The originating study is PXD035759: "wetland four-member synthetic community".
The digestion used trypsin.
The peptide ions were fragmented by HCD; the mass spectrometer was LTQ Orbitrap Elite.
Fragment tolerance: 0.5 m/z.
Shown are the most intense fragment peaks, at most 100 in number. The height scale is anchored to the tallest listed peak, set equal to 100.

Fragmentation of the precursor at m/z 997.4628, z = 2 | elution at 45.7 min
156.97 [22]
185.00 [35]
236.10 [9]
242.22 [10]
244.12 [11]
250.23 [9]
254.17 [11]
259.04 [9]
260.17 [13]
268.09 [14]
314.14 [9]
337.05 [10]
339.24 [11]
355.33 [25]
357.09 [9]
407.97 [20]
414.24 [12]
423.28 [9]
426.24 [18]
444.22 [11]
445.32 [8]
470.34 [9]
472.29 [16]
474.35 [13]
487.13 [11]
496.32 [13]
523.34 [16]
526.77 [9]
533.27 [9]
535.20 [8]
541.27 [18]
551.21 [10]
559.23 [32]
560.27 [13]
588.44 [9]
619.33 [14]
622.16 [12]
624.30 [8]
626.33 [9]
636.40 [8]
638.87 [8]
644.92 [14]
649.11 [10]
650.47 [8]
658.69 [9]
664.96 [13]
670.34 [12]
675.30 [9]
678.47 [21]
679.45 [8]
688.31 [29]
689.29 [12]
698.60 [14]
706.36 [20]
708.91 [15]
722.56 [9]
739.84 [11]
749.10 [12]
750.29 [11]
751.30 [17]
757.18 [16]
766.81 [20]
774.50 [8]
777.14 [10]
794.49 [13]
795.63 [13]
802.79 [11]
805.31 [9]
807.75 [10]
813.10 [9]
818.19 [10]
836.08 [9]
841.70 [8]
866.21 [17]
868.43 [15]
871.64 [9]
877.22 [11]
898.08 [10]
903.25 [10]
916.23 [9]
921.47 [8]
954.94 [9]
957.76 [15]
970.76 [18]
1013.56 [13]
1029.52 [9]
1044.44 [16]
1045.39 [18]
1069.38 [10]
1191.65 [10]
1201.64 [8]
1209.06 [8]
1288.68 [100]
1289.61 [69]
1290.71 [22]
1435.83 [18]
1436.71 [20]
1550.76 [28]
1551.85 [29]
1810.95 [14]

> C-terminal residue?
Residue: lysine (K).

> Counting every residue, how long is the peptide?
17 residues in total.

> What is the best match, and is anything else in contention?
- SPSTADFPFSYNEQYIK (confident)

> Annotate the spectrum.
b2 (185.00), y2-H2O (242.22), a3 (244.12), b3-H2O (254.17), y2 (260.17), y3 (423.28), b5-H2O (426.24), b5 (444.22), y4-H2O (533.27), b6-H2O (541.27), y4 (551.21), b6 (559.23), b6 iso1 (560.27), y10^2 (644.92), b7-H2O (688.31), b7-H2O iso1 (689.29), b7 (706.36), y6 (794.49), y8 (1044.44), y9 (1191.65), y10 (1288.68), y10 iso1 (1289.61), y11 (1435.83), y12 (1550.76), y12 iso1 (1551.85)